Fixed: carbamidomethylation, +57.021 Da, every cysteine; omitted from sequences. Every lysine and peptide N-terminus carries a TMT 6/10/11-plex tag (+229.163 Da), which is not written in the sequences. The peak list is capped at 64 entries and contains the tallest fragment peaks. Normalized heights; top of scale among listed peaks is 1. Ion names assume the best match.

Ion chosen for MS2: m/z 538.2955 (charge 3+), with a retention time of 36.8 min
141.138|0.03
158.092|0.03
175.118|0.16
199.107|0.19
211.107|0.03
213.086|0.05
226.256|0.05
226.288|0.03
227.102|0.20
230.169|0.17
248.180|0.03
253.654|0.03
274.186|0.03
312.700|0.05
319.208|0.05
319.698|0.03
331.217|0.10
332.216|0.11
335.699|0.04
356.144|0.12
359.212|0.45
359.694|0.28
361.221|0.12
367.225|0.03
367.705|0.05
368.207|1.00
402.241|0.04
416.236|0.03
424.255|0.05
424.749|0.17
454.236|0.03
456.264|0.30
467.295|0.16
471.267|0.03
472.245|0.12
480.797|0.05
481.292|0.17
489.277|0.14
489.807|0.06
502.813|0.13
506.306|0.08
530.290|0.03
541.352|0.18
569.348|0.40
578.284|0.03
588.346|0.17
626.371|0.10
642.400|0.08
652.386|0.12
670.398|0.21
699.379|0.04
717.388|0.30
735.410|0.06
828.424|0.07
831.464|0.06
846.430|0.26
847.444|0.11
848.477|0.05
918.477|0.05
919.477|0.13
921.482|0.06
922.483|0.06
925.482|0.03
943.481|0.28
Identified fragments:
* 175.118 = y(1) +R
* 274.186 = y(2) +V
* 361.221 = y(3) +S
* 489.277 = y(4) +Q
* 588.346 = y(5) +V
* 717.388 = y(6) +E
* 846.430 = y(7) +E
* 943.481 = y(8) +P
* 472.245 = y(8)^2
* 359.212 = b(1) +E
* 456.264 = b(2) +P
* 569.348 = b(3) +L
* 670.398 = b(4) +T
* 158.092 = y(1)-17
* 471.267 = y(4)-18
* 699.379 = y(6)-18
* 828.424 = y(7)-18
* 652.386 = b(4)-18
* 331.217 = a(1)
* 541.352 = a(3)
* 642.400 = a(4)
* 199.107 = TP internal
* 227.102 = PE internal
* 356.144 = PEE internal
* 230.169 = tag ion
Interpretation: EPLTPEEVQSVR (confidence 99%)
Mods: only the fixed ones; Calculated monoisotopic mass: 1611.8671 Da; Error: -1.5 ppm; Explained intensity: 54%; Backbone bonds with an ion: 11 of 11; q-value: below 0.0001; Protein match: Anamorsin (CIAPIN1, Q6FI81); Location: 133-144; Protein's organism: Homo sapiens; Observed mass: 1611.865 Da; Stretches of unproven order: none

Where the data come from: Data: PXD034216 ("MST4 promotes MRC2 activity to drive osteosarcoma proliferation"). Sample from Homo sapiens. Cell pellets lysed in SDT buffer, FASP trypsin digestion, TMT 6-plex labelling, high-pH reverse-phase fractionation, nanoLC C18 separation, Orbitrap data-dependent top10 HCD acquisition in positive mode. Conditions of this sample: strain: SaOS-2; material: osteosarcoma cells; tmt mix: MST4 overexpression and empty vector control, three replicates each. enzyme=trypsin. Fragmentation by HCD; spectra measured on Orbitrap Fusion.